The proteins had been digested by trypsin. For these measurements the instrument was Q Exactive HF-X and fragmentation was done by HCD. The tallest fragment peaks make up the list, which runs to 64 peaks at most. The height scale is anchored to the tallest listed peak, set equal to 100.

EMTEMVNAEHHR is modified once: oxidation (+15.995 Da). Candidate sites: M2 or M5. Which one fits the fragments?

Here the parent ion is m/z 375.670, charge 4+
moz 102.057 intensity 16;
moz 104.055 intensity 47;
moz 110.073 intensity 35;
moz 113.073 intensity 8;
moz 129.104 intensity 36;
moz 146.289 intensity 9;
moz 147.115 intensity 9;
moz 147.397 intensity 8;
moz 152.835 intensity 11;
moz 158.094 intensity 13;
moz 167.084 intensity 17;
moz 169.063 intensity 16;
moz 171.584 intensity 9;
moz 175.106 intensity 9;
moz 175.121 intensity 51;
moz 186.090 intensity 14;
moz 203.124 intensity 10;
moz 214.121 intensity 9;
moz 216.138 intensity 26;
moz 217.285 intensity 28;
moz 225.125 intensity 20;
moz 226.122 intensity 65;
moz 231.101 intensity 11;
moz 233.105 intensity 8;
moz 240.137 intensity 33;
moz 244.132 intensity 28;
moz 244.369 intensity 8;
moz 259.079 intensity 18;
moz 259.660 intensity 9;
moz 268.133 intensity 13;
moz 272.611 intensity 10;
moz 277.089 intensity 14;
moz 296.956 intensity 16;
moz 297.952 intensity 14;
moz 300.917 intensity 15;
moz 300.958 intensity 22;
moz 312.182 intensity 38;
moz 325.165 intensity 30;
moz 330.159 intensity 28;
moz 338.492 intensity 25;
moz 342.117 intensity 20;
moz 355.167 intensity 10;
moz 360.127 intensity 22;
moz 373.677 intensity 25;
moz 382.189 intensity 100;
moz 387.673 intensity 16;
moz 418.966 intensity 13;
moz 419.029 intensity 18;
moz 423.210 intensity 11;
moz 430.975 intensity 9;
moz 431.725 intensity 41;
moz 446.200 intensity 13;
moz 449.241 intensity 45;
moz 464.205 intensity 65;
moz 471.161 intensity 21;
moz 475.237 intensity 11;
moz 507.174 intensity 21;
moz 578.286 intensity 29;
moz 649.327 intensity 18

M2 fits b2 at 277.089 and b4 at 507.174; the alternative, M5, fails to. M2 is the modified position, so the peptide reads EM(ox)TEMVNAEHHR.

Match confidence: very likely
Peaks accounted for: 102.057 -> a1 | 104.055 -> imm(M) | 110.073 -> imm(H) | 158.094 -> y1-NH3 | 175.121 -> y1 | 186.090 -> int(NA) | 214.121 -> int(VN) | 225.125 -> y3++ | 231.101 -> int(TE) | 259.079 -> b2-H2O | 277.089 -> b2 | 312.182 -> y2 | 325.165 -> y5++ | 360.127 -> b3-H2O | 373.677 -> y6-NH3++ | 382.189 -> y6++ | 423.210 -> y7-NH3++ | 431.725 -> y7++ | 449.241 -> y3 | 507.174 -> b4 | 578.286 -> y4 | 649.327 -> y5